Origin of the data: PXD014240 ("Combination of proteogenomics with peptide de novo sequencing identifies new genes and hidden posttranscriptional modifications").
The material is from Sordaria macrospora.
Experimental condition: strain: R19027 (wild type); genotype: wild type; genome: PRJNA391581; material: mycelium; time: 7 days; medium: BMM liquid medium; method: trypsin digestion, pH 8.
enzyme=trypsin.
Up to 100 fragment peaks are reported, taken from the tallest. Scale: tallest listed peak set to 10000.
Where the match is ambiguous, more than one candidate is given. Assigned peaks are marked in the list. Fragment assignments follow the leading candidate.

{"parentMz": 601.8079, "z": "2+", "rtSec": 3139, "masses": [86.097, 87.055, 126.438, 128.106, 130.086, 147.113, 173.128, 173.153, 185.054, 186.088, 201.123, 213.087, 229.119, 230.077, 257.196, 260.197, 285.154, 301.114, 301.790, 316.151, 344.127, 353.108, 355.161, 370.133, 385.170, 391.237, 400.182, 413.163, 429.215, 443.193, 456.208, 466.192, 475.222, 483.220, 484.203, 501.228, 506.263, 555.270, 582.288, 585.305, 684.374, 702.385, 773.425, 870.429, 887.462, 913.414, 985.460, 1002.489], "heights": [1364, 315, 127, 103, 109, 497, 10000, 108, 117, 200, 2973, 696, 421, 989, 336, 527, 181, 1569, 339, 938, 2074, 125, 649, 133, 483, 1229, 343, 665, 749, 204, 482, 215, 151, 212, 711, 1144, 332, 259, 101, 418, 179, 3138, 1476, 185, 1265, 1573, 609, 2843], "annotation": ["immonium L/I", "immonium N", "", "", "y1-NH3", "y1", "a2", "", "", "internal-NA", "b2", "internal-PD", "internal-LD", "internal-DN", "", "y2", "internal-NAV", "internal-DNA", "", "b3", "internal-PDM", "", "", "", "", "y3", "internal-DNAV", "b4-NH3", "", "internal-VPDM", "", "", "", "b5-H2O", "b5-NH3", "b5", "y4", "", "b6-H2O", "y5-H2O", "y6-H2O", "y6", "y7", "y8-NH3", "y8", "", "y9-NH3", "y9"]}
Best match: SLDNAVPDMLK [0.99]
Chemical formula: C51H87N13O18S
Calculated mass: 1201.6013 Da
Protein match: Uncharacterized protein (SMACR_06020, A0A8S8ZFK3)
Position in protein: 185-195
Organism: Sordaria macrospora
Measured neutral mass: 1201.601 Da